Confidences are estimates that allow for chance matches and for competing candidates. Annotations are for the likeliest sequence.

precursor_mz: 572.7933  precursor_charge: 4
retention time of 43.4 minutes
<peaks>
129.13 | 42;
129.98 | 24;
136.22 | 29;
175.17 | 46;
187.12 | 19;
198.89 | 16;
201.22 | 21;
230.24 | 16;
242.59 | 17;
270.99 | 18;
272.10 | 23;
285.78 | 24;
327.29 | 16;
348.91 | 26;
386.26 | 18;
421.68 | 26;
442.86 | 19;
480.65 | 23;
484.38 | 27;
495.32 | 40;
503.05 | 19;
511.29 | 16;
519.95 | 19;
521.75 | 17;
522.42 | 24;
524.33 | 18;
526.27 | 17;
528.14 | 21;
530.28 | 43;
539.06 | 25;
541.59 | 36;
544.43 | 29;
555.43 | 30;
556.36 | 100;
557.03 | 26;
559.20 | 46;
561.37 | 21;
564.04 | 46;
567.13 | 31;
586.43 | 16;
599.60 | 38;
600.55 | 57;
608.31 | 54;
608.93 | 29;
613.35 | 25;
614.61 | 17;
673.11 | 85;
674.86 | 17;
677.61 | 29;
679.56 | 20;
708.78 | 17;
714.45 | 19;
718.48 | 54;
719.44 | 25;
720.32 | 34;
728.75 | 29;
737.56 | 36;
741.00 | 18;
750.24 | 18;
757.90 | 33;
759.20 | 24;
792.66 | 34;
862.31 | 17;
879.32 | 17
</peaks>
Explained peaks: {"673.11": "y13++ or b12++", "608.31": "y12++ or b11++", "530.28": "b14+++", "129.13": "y1-H2O", "737.56": "y14++", "613.35": "b5", "714.45": "b6", "386.26": "b3", "879.32": "b16++", "230.24": "b2"}
Best hit: (+43.01)-ADRVQTTEEAAERSGLAALEK, very weak, 35%
Precursor neutral mass: 2287.144 Da

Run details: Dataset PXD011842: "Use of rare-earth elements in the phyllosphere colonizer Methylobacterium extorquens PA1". The sample was obtained from Methylorubrum extorquens PA1. Protease: trypsin. Spectra from Orbitrap Fusion, fragmentation method HCD. Fragment masses are of low resolution, good to about 0.5 m/z.